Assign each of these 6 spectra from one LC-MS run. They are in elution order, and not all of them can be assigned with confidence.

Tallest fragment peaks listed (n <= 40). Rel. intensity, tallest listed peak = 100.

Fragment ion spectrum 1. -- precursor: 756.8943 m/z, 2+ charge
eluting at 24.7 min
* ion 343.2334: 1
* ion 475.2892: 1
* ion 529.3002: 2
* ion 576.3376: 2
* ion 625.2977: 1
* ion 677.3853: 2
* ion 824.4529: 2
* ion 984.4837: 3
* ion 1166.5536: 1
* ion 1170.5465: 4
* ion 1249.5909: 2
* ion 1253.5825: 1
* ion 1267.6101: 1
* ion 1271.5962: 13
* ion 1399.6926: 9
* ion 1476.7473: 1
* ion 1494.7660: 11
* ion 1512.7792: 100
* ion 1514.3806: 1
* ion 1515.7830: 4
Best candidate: LKTGEC[Carbamidomethyl]FTTQTVK
Match probability: 0.99
Modified residues: carbamidomethylation on C6; Share of listed intensity explained: 90%; Residues whose order the peaks leave open: G4-E5, V12-K13
Labelled peaks: {"b3": 343.2334, "y4": 475.2892, "b5": 529.3002, "y5": 576.3376, "b11-H2O++": 625.2977, "y6": 677.3853, "y7": 824.4529, "y8": 984.4837, "b10": 1166.5536, "y10": 1170.5465, "b11-H2O": 1249.5909, "y11-H2O": 1253.5825, "b11": 1267.6101, "y11": 1271.5962, "y12": 1399.6926, "precursor": 1512.7792}

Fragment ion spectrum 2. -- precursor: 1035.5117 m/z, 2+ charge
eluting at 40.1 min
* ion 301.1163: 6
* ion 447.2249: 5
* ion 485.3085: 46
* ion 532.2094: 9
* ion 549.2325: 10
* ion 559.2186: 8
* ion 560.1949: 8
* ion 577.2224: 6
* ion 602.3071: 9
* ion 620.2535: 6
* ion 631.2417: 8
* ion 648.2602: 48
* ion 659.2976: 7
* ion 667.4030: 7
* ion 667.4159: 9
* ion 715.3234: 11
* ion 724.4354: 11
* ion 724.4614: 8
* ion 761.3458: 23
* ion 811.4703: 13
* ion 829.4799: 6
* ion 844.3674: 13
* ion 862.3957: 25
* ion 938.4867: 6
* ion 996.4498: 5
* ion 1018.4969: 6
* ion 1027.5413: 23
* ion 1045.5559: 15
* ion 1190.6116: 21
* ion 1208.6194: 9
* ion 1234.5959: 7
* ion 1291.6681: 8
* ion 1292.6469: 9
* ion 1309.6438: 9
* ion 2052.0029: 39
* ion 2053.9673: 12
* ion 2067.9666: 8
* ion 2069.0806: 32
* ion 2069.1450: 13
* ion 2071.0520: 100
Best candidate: NADEFALTYDTSGTVGPAIK
Match probability: 0.90
Modified residues: none; Share of listed intensity explained: 50%; Residues whose order the peaks leave open: N1-D3, E4-F5, D10-T11, S12-V15, G16-K20
Labelled peaks: {"b3": 301.1163, "y5": 485.3085, "a5": 549.2325, "b5-H2O": 559.2186, "b5-NH3": 560.1949, "b5": 577.2224, "b6-NH3": 631.2417, "b6": 648.2602, "y7-H2O": 667.4159, "y8-H2O": 724.4354, "b7": 761.3458, "y9-H2O": 811.4703, "y9": 829.4799, "b8": 862.3957, "y11-H2O": 1027.5413, "y11": 1045.5559, "y12-H2O": 1190.6116, "y12": 1208.6194, "y13-H2O": 1291.6681, "y13-NH3": 1292.6469}

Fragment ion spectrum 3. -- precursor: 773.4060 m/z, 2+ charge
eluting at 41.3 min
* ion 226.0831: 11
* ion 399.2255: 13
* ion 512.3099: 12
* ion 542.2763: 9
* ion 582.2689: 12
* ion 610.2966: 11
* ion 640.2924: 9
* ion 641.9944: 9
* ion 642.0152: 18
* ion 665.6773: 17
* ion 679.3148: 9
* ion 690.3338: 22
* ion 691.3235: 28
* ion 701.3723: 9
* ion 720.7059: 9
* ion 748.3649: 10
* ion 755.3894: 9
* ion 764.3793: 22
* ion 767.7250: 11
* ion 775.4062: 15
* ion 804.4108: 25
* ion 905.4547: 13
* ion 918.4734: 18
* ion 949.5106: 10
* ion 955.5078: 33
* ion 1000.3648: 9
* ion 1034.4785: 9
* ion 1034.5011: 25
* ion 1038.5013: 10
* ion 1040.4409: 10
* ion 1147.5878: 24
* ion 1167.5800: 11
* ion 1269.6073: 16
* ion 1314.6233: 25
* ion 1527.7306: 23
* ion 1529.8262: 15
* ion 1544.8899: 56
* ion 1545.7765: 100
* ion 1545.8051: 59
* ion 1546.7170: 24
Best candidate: LGVELETLTDEQAK
Match probability: 0.90
Modified residues: none; Share of listed intensity explained: 25%; Residues whose order the peaks leave open: L1-E4, T9-K14
Labelled peaks: {"b4": 399.2255, "b5": 512.3099, "y6": 691.3235, "y7": 804.4108, "y8": 905.4547, "y9": 1034.5011, "y10": 1147.5878, "precursor": 1545.8051}

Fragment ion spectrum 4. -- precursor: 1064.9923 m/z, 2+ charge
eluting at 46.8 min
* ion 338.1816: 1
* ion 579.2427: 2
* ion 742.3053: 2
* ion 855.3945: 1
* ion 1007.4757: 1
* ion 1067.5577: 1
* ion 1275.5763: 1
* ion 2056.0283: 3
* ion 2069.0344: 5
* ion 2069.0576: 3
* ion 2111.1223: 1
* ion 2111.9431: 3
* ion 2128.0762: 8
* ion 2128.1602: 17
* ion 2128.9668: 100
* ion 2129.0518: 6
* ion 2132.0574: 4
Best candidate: DKGYDYIMDANSSAFIYR
Match probability: 0.90
Modified residues: none; Share of listed intensity explained: 67%; Residues whose order the peaks leave open: K2-D5, M8-I16, Y17-R18
Labelled peaks: {"y2": 338.1816, "b5": 579.2427, "b6": 742.3053, "b7": 855.3945, "y17++": 1007.4757, "precursor": 2128.9668}

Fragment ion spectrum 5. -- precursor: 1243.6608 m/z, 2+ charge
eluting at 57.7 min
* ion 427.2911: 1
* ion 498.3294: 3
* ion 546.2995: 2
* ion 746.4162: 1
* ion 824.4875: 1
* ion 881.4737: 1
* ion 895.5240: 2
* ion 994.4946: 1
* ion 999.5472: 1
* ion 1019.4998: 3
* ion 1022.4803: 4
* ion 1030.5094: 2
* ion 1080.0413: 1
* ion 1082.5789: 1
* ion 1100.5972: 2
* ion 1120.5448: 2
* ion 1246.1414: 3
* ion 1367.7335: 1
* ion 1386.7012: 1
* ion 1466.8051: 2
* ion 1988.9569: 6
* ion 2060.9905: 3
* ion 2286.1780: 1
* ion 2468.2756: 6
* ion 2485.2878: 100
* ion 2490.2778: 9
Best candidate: LSSVLNGNLTTPLDWETVSNVAR
Match probability: 0.60
Labelled peaks: {"y5": 546.2995, "y7": 746.4162, "b9-NH3": 881.4737, "b10": 999.5472, "b11-H2O": 1082.5789, "b11": 1100.5972, "y12": 1386.7012, "y21": 2286.1780}
Probable second peptide in the scan: TLIVAPQTAGC[Carbamidomethyl]VGVVPM[Oxidation]QC[Carbamidomethyl]LQVK [z=2] - b4 427.2911, b5 498.3294, b8 824.4875, b9 895.5240, y8 1019.4998, b14 1367.7335, b15 1466.8051

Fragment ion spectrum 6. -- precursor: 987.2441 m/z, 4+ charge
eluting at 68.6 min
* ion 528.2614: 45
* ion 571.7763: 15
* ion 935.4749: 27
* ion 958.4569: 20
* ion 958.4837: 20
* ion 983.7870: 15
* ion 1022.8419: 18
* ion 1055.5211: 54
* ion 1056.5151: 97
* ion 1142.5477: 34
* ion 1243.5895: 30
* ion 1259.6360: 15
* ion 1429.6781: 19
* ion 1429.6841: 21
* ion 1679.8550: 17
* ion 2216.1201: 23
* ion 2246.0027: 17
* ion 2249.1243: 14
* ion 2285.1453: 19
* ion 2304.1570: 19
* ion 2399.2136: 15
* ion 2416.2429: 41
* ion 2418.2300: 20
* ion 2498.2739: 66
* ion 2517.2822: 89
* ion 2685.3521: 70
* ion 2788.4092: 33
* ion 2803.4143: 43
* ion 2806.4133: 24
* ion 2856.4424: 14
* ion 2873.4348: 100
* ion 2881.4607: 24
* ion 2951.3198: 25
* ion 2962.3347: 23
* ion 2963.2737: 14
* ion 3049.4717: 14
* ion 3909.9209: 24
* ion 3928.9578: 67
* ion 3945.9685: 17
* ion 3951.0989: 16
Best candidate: LRPC[Carbamidomethyl]NTTVPGAPTVSGITHNAASITWTSPGDTTYFVR
Match probability: 0.60
Labelled peaks: {"y9++": 528.2614, "y10++": 571.7763, "b27+++": 935.4749, "y8": 958.4569, "y9": 1055.5211, "y10": 1142.5477, "y11": 1243.5895, "y12": 1429.6781, "b22": 2216.1201, "b23-H2O": 2285.1453, "b24-NH3": 2399.2136, "b24": 2416.2429, "b25": 2517.2822, "b26-H2O": 2685.3521, "b28-H2O": 2873.4348, "precursor": 3945.9685}

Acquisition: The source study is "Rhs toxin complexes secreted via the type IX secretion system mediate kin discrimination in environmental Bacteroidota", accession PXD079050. Sample: Chryseobacterium nematophagum. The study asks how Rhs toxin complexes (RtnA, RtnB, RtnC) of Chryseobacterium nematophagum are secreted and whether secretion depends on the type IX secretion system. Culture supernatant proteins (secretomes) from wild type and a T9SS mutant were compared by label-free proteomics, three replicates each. Recorded for this sample: material: culture supernatant (secreted proteins); genotype: wild type; time: overnight culture; extract: TCA precipitation. Enzyme used for proteolysis: trypsin. The data come from timsTOF HT.